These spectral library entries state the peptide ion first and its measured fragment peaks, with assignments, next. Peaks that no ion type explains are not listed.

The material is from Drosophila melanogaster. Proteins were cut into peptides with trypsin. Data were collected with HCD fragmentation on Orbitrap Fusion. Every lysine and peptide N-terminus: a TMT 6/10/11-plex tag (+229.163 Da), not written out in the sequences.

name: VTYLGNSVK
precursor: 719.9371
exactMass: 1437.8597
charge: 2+
Mz: [136.0757, 230.1700, 237.1232, 265.1180, 301.2434, 329.2383, 376.2753, 402.2910, 412.2753, 430.2859, 475.3438, 562.3757, 565.3544, 575.3383, 593.3494, 659.3920, 676.4188, 678.4385, 706.4334, 710.9313, 711.4255, 716.4135, 733.4402, 763.4548, 846.5245, 849.5033, 877.4979, 936.5352, 946.5209, 964.5300, 1009.5875, 1035.6039, 1045.5884, 1063.5980, 1092.6239, 1093.6110, 1110.6349]
rel: [2, 100, 3, 3, 34, 41, 48, 4, 4, 34, 13, 15, 14, 7, 33, 3, 11, 6, 21, 5, 8, 2, 41, 11, 21, 3, 13, 5, 3, 14, 15, 2, 4, 6, 2, 3, 28]
ann: ["immonium Y", "whole tag", "internal TY-CO", "internal TY", "a1", "b1", "y1", "a2", "b2-H2O", "b2", "y2", "y3", "a3", "b3-H2O", "b3", "y4-NH3", "y4", "a4", "b4", "precursor-H2O++", "precursor-NH3++", "y5-NH3", "y5", "b5", "y6", "a6", "b6", "a7", "b7-H2O", "b7", "y7", "a8", "b8-H2O", "b8", "y8-H2O", "y8-NH3", "y8"]
Est. probability: 99%